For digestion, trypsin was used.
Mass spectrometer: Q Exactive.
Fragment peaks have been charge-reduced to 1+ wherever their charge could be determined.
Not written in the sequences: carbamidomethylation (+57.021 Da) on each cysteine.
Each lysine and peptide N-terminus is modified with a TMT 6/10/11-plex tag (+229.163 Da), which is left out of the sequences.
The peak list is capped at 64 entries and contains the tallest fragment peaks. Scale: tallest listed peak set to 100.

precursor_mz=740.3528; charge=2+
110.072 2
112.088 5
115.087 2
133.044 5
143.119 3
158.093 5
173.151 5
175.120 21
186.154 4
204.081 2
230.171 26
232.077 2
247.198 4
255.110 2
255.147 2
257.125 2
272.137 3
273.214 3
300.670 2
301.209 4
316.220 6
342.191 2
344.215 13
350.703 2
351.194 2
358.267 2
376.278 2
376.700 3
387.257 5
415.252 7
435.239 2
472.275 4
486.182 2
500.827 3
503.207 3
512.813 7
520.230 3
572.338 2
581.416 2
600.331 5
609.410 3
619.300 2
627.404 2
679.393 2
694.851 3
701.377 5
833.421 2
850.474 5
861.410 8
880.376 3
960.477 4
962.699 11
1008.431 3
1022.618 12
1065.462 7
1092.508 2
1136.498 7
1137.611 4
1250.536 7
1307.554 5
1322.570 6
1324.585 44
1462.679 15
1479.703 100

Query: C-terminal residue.
It is arginine (R).

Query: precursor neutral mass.
1478.691 Da, i.e. (m/z − 1.00728) × 2.

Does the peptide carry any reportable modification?
Nope.

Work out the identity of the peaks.
112.09: immonium R-NH3; 133.04: immonium C(cam); 158.09: y1-NH3; 175.12: y1; 230.17: whole tag; 257.13: internal-AGQ; 272.14: y2-NH3; 316.22: a1; 342.19: y3-H2O; 344.22: b1; 387.26: a2; 415.25: b2; 472.28: b3; 503.21: y4-NH3; 520.23: y4; 572.34: a4; 600.33: b4; 619.30: y5; 701.38: b5; 833.42: a6; 861.41: b6; 880.38: y7; 960.48: b7; 1008.43: y8; 1065.46: y9; 1136.50: y10; 1479.70: prec

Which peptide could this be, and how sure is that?
NAGQTCVCANR
Posterior probability: 0.99

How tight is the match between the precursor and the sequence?
The calculated value is m/z 740.3533, and the resulting error is -0.7 ppm.

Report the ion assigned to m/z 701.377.
The ion b5 gives the peak at m/z 701.377; it corresponds to the first 5 residues (NAGQT), charge 1+.